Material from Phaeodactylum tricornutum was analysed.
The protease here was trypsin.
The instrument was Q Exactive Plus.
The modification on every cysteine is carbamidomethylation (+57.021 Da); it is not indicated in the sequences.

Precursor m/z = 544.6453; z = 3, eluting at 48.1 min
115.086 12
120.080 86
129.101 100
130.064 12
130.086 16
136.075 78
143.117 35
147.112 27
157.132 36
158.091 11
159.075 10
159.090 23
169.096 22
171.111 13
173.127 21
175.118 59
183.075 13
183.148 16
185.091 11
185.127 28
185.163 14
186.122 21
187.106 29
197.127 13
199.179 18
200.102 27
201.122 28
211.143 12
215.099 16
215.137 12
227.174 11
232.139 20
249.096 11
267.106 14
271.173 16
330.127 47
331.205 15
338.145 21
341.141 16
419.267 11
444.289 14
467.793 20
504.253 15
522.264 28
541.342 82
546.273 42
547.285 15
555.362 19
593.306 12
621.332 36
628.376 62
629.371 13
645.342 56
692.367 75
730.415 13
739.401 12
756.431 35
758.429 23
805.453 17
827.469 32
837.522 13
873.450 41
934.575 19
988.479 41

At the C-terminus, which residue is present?
That is arginine (R).

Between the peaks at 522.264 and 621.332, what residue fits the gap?
The spacing of 99.068 matches valine (V), whose residue mass is 99.068.

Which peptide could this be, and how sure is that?
  EHALAVALAQSPLVGR (prob. 99%)

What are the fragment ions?
158.091 y1-NH3, 175.118 y1, 232.139 y2, 249.096 b2-H2O, 267.106 b2, 271.173 y5²⁺, 331.205 y3, 338.145 b3, 444.289 y4, 504.253 b5-H2O, 522.264 b5, 541.342 y5, 621.332 b6, 628.376 y6, 692.367 b7, 739.401 y7-NH3, 756.431 y7, 805.453 b8, 827.469 y8
Likely also present: VDDLVNWAR, 2+, precursor 544.28. Ions: 215.099 b2, 330.127 b3, 546.273 y4, 645.342 y5, 758.429 y6, 873.450 y7, 988.479 y8